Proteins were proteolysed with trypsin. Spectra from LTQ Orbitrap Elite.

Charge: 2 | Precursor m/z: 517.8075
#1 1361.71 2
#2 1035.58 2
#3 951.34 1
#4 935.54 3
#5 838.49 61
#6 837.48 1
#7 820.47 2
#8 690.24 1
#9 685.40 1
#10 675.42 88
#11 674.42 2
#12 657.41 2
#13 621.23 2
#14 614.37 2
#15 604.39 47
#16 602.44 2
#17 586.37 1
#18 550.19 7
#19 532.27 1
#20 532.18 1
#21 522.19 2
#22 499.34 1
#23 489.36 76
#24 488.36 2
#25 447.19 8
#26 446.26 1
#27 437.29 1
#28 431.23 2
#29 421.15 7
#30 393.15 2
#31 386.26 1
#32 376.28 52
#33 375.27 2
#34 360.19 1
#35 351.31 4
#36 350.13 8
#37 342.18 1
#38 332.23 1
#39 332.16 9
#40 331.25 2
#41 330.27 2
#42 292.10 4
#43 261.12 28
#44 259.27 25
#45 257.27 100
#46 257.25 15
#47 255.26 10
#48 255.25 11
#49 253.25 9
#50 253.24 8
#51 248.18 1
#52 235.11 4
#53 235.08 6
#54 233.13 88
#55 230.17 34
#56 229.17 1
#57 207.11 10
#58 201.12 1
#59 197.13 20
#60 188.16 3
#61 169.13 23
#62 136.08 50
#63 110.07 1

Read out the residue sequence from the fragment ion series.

Precursor m/z 517.8075 at 2+ works out to 1033.600 Da neutral mass.

The y ions, taken from the C-terminus, build up from water plus a proton (19.018):
y1 376.28: +357.26 = K(+229.16)
y2 489.36: +113.08 = L/I
y3 604.39: +115.03 = D
y4 675.42: +71.03 = A
y5 838.49: +163.07 = Y
y6 935.54: +97.05 = P
Step from the final y ion to the whole peptide (MH+): 99.07 = V

With a proton (1.007) as the starting point, the b ladder from the N-terminus reads:
b2 197.13: +196.12 = possibly P + V
b3 360.19: +163.06 = Y
b4 431.23: +71.04 = A
Step from the final b ion to the whole peptide (MH+ - H2O): 585.37 = a gap, not read here

Match: VPYADLK(tmt), calculated mass 1033.601 Da. Telling L from I takes more than these masses.

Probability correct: 99%
Labelled peaks: 136.08 immonium Y; 169.13 a2+; 197.13 b2+; 207.11 int YA-CO; 230.17 tag ion; 233.13 int PY-CO; 235.11 int YA; 261.12 int PY; 332.16 int PYA; 342.18 b3-H2O+; 350.13 int YAD; 360.19 b3+; 376.28 y1+; 431.23 b4+; 447.19 int PYAD; 489.36 y2+; 586.37 y3-H2O+; 604.39 y3+; 657.41 y4-H2O+; 675.42 y4+; 820.47 y5-H2O+; 838.49 y5+; 935.54 y6+